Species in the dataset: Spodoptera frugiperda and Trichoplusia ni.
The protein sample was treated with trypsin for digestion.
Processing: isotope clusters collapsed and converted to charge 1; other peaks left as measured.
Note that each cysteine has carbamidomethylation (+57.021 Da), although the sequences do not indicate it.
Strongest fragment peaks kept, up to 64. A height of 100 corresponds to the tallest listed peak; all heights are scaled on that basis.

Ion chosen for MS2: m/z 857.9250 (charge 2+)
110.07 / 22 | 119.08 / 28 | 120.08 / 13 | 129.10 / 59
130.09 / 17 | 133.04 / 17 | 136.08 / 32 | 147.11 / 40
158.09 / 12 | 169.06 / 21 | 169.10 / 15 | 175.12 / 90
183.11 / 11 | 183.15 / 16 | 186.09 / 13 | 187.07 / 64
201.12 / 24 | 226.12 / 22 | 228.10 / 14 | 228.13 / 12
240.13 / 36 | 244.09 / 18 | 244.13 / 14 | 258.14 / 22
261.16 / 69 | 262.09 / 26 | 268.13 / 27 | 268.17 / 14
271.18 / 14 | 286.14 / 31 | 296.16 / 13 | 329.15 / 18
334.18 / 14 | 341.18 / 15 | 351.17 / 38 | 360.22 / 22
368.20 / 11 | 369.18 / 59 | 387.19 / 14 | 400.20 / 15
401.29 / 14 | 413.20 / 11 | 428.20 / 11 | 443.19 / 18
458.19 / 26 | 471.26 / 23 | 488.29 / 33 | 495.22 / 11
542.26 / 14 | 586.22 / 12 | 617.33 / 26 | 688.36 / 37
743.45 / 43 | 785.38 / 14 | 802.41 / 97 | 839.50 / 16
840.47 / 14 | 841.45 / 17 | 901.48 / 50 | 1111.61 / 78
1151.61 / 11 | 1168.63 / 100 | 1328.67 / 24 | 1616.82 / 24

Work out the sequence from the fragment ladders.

A precursor at m/z 857.9250 with charge 2+ means a neutral mass of 1713.835 Da.

Start at 19.018 (water plus a proton) and follow the y series from the C-terminus:
y1 147.11: +128.09 = K
y2 261.16: +114.05 = N
y3 360.22: +99.06 = V
y4 488.29: +128.07 = Q
y5 617.33: +129.04 = E
y6 688.36: +71.03 = A
y7 802.41: +114.05 = N
y8 901.48: +99.07 = V
y10 1111.61: +210.13 = tentatively L/I + P, order unknown
y11 1168.63: +57.02 = G
y12 1328.67: +160.04 = C(+57.02)
From the last y ion to the intact peptide (MH+): 386.17 = an unread stretch

b series, read from the N-terminus, beginning at a proton (1.007):
b? 187.07: +186.06 = tentatively W, or A + D, or E + G, order unknown
b? 286.14: +99.07 = V
b? 387.19: +101.05 = T

What the steps support is <gap 186.06>VTCG<gap 210.13>VNAEQVNK; they leave the rest open.

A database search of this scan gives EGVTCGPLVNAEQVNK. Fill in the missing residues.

186.06: EG, 186.064 by calculation
210.13: PL, 210.137 by calculation
Peptide mass: 1713.836 Da (calculated).

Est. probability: 99%
Annotated peaks:
129.10	y1-H2O
130.09	y1-NH3
133.04	Imm-C(cam)
147.11	y1
158.09	NA-CO internal
169.06	b2-H2O
183.11	VT-H2O internal
186.09	NA internal
187.07	b2
201.12	VT internal
228.13	QV internal
244.13	y2-NH3
258.14	a3
261.16	y2
262.09	TC internal
268.13	b3-H2O
268.17	GPL internal
286.14	b3
329.15	AEQ internal
360.22	y3
369.18	b4-H2O
387.19	b4
443.19	NAEQ internal
471.26	y4-NH3
488.29	y4
586.22	b6-H2O
617.33	y5
688.36	y6
785.38	y7-NH3
802.41	y7
901.48	y8
1111.61	y10
1151.61	y11-NH3
1168.63	y11
1328.67	y12